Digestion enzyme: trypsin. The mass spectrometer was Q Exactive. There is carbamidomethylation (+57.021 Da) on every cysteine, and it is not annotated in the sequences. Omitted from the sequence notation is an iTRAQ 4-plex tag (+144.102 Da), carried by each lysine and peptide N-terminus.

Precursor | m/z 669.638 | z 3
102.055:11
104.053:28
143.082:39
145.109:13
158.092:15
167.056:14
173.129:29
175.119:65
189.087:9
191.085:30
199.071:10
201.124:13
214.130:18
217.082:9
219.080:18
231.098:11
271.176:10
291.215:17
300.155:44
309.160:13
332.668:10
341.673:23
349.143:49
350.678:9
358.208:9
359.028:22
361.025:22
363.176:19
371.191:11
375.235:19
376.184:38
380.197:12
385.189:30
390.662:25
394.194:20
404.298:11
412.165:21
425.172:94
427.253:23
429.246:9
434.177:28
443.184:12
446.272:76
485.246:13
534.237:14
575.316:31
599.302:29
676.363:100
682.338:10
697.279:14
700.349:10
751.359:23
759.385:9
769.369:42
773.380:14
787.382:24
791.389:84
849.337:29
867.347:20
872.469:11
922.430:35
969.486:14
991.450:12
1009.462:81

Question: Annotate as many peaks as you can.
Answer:
- 676.363: y6
- 791.389: y7
- 1009.462: y9
- 446.272: y4
- 175.119: y1
- 349.143: b5^2
- 300.155: b5-98^2
- 922.430: y8
- 575.316: y5
- 191.085: int. SM-28
- 599.302: b5-98
- 173.129: int. SI-28
- 434.177: b7-18^2
- 104.053: imm(M)
- 390.662: b6-18^2
- 787.382: b7-98
- 427.253: b3-98
- 394.194: b7-98^2
- 867.347: b7-18
- 375.235: y3
- 219.080: int. SM
- 214.130: b3-98^2
- 158.092: y1-17
- 534.237: b9-18^2
- 773.380: y7-18
- 697.279: b5
- 145.109: intact tag
- 201.124: int. SI
- 991.450: y9-18
- 443.184: b7^2
- 102.055: imm(E)
- 231.098: int. TE
- 271.176: y2-17
- 700.349: b6-98
- 199.071: int. DT-18
- 217.082: int. DT
- 350.678: b6-98^2
- 429.246: y4-17
- 358.208: y3-17
- 189.087: int. TS

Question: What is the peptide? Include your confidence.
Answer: RGS[Phospho]GDTSISMDTEASIR
Assignment confidence: 99%

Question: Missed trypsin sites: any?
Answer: 1 found, after R1.

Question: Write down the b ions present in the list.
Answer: b5 and b7.

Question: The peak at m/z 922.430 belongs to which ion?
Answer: The peak at m/z 922.430 is y8: the last 8 residues (MDTEASIR), charge 1+.

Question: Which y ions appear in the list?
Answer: y1, y3, y4, y5, y6, y7, y8 and y9.